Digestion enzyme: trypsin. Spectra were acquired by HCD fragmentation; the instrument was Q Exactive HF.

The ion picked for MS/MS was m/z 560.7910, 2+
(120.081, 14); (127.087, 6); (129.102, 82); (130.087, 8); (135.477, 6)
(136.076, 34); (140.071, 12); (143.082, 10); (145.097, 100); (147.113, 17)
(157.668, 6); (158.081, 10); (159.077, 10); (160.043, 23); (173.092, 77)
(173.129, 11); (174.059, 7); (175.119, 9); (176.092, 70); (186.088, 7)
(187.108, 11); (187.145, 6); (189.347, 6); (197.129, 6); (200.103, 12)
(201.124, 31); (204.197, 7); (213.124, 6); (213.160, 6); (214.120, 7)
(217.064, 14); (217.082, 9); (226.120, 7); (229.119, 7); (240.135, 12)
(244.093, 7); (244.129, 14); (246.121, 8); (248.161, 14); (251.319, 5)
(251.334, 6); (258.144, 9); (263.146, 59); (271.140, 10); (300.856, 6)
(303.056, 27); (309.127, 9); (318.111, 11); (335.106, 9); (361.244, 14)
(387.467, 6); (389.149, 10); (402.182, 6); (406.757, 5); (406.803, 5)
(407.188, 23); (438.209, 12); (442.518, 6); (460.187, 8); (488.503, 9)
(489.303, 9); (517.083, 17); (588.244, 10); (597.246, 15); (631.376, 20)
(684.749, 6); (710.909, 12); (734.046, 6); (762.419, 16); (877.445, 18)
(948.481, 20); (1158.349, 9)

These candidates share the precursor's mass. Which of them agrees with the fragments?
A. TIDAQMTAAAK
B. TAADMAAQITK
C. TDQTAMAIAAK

Option B.

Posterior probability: 99%
Peak assignments:
147.113	y_1
248.161	y_2
361.244	y_3
489.303	y_4
631.376	y_6
762.419	y_7
877.445	y_8
948.481	y_9
173.092	b_2
244.129	b_3
129.102	y_1-H2O
130.087	y_1-NH3
226.120	b_3-H2O
145.097	a_2
271.140	AAQ internal
318.111	ADM internal
389.149	AADM internal
402.182	MAAQ internal